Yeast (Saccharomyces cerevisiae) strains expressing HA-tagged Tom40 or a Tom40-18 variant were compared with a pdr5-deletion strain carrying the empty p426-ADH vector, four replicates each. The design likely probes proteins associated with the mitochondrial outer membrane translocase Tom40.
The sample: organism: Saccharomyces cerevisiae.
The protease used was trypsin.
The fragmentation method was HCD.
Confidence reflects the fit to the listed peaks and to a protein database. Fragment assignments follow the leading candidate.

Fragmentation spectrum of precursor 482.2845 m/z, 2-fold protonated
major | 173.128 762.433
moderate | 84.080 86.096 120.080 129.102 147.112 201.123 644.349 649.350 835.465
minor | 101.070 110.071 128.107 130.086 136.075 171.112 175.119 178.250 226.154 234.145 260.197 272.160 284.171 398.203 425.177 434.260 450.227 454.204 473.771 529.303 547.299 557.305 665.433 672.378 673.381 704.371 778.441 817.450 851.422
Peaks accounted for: y1+ 147.112, y2+ 260.197, y7+ 778.441, y8+ 835.465, b6+ 557.305, b7+ 704.371, b8+ 817.450, y1-H2O+ 129.102, y1-NH3+ 130.086, precursor-NH3++ 473.771, Imm-K-NH3 84.080, Imm-L/I 86.096, Imm-F 120.080
Assignment: KGSGNIFIK
Posterior probability: 0.99
Theoretical neutral mass: 962.5549 Da
Mass error: -0.5 ppm
Matched intensity: 33%
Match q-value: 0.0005
Order taken from the database: S3-I6